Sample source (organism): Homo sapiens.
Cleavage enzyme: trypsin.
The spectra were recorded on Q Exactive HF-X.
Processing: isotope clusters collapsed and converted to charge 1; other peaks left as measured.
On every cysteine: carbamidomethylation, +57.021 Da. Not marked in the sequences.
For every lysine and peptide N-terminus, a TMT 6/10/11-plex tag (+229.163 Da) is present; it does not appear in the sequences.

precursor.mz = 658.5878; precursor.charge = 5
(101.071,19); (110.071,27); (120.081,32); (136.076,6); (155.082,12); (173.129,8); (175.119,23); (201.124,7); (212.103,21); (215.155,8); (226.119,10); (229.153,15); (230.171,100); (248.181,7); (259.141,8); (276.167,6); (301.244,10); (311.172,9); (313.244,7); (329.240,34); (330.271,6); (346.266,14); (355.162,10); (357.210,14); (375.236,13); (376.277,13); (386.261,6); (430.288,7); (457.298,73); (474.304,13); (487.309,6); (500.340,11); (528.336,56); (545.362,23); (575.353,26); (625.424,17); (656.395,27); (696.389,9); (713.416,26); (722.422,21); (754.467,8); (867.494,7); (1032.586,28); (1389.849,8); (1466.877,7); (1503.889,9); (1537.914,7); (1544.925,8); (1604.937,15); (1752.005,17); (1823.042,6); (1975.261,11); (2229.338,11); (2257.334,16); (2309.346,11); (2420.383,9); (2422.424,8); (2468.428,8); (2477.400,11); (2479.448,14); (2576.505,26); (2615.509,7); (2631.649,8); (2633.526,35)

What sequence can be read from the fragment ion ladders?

Precursor m/z = 658.5878, charge = 5+, neutral mass = 3287.903 Da.

Series: y; read from: C-terminus; start: water plus a proton (19.018):
y1 175.119: +156.101 = R
y2 276.167: +101.048 = T
y3 375.236: +99.069 = V
y4 474.304: +99.068 = V
y5 575.353: +101.049 = T
y6 722.422: +147.069 = F
y? 1032.586: +310.164 = unidentified residues
y? 1389.849: +357.263 = K(+229.16)
y? 1503.889: +114.040 = N
y? 1604.937: +101.048 = T
y? 1752.005: +147.068 = F
y? 1823.042: +71.037 = A
y? 2309.346: +486.304 = perhaps E + K(+229.16) (order unknown)
y? 2422.424: +113.078 = L/I
y? 2479.448: +57.024 = G
y? 2576.505: +97.057 = P
y? 2633.526: +57.021 = G
How far from the last y ion to MH+? 655.38 = unidentified residues

b ladder (N-terminus first), start = proton (1.007):
b1 329.240: +328.233 = V with the terminal +229.16
b2 457.298: +128.058 = Q
b3 528.336: +71.038 = A
b4 656.395: +128.059 = Q
b5 713.416: +57.021 = G
b7 867.494: +154.078 = perhaps G + P (order unknown)
b? 1466.877: +599.383 = unidentified residues
b? 1537.914: +71.037 = A
b? 2257.334: +719.420 = unidentified residues
b? 2468.428: +211.094 = perhaps N + P (order unknown)

From b 2468.428, y 722.422 and the neutral mass: 99.07 = V

Result: VQAQGPGL(486.304 Da)AFTNK(211.094 Da)VFTVVTR, incomplete where a mass is shown. L stands for leucine or isoleucine, which have the same mass.

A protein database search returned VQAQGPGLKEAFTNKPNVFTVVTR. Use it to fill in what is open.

K[TMT6plex]E weighs 486.300, for the gap of 486.304.
PN weighs 211.096, for the gap of 211.094.
Peptide mass: 3287.896 Da (calculated).

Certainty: very high
Assigned peaks: [(230.171, "intact tag"), (457.298, "b2"), (528.336, "b3"), (2633.526, "y20"), (329.240, "b1"), (120.081, "imm. F"), (1032.586, "y9"), (656.395, "b4"), (2576.505, "y19"), (575.353, "y5"), (713.416, "b5"), (175.119, "y1"), (212.103, "internal-PN"), (722.422, "y6"), (101.071, "imm. Q"), (1752.005, "y13"), (625.424, "internal-PGLK"), (2257.334, "b15"), (1604.937, "y12"), (2479.448, "y18"), (474.304, "y4"), (375.236, "y3"), (155.082, "internal-GP"), (2309.346, "y16"), (500.340, "a3"), (2229.338, "a15"), (301.244, "a1"), (1503.889, "y11"), (696.389, "b5-NH3"), (311.172, "internal-PNV"), (1389.849, "y10"), (173.129, "internal-TV-CO"), (2468.428, "b17"), (259.141, "y2-NH3"), (754.467, "internal-PGLKE"), (2422.424, "y17"), (2615.509, "y20-H2O"), (1537.914, "b11"), (1466.877, "b10"), (201.124, "internal-TV"), (867.494, "b7"), (1823.042, "y14"), (276.167, "y2"), (487.309, "internal-KE")]